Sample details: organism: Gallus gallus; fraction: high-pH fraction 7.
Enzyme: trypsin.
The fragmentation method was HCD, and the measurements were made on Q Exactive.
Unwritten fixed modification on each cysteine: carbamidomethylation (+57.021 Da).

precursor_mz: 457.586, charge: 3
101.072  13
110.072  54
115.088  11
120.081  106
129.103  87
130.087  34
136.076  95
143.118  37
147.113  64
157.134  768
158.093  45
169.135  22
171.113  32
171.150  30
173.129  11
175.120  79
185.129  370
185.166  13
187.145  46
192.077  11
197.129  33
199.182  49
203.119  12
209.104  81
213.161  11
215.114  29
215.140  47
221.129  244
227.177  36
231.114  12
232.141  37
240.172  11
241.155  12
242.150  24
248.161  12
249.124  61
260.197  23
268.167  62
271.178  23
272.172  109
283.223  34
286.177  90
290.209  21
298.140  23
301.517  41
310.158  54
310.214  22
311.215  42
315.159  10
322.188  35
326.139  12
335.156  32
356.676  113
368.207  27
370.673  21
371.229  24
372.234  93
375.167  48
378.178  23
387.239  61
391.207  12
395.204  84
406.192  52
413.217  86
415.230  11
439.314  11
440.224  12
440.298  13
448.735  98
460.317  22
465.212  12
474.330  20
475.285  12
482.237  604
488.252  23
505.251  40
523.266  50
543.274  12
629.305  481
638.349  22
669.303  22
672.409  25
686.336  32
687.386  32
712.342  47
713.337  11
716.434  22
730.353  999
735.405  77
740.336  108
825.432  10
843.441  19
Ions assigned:
147.11	y1 +K
248.16	y2 +T
475.29	y4 +NI
638.35	y5 +Y
735.41	y6 +P
368.21	y6 2+
209.10	b2 +AH
322.19	b3 +I
523.27	b5 +SN
448.74	b8 2+ +IPY
129.10	y1-H2O
130.09	y1-NH3
391.21	b4-H2O
505.25	b5-H2O
440.22	b8-NH3 2+
110.07	imm H
136.08	imm Y
ID: AHISNIPYNITK [90%]
PTMs: none; Bonds covered: 8 of 11; Neutral mass: 1369.736 Da; Order not fixed by the main ion series: A1-H2, S4-N5, N9-I10